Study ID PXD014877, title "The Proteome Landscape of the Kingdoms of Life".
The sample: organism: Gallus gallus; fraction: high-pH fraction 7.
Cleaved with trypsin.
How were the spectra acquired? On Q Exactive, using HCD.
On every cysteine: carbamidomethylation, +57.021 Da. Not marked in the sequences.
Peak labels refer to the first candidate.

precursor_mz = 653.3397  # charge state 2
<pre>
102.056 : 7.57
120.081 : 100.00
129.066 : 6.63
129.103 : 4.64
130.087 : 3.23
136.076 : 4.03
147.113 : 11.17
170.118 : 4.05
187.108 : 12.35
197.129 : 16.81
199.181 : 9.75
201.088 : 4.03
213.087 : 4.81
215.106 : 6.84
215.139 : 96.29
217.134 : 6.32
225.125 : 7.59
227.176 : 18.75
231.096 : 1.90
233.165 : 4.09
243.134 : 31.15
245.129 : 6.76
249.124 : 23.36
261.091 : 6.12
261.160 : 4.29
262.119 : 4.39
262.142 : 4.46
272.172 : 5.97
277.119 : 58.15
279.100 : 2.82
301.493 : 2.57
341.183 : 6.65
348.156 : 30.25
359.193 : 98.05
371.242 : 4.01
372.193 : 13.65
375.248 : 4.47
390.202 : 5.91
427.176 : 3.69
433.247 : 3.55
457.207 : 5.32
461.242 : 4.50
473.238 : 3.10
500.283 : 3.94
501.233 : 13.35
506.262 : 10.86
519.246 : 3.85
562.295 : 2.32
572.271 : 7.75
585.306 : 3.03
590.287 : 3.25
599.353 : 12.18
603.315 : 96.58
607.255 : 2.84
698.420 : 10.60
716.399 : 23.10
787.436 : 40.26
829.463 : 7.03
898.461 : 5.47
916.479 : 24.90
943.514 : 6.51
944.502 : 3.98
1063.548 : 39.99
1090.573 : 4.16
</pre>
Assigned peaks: 147.11: y1, 262.14: y2, 359.19: y3, 506.26: y4, 603.32: y5, 716.40: y6, 787.44: y7, 916.48: y8, 1063.55: y9, 243.13: b2, 390.20: b3, 519.25: b4, 590.29: b5, 129.10: y1-H2O, 130.09: y1-NH3, 341.18: y3-H2O, 585.31: y5-H2O, 898.46: y8-H2O, 225.13: b2-H2O, 372.19: b3-H2O, 501.23: b4-H2O, 572.27: b5-H2O, 102.06: a1, 215.14: a2, 201.09: internal EA, 213.09: internal PD, 217.13: internal PF-CO, 233.17: internal IF-CO, 245.13: internal PF, 249.12: internal FE-CO, 261.16: internal IF, 277.12: internal FE, 348.16: internal FEA, 457.21: internal PFPD, 461.24: internal IFEA, 120.08: immonium F
Candidate sequences: {"EIFEALPFPDK": "99%"}
Modifications: none; Formula: C63H92N12O18; Error: -0.3 ppm; Explained intensity: 82%; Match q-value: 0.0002; Protein: Methyltransferase type 11 domain-containing protein (LOC424014, A0A8V0YKG3); Location: 196-206; Species: Gallus gallus; Residues whose order the peaks leave open: E1-I2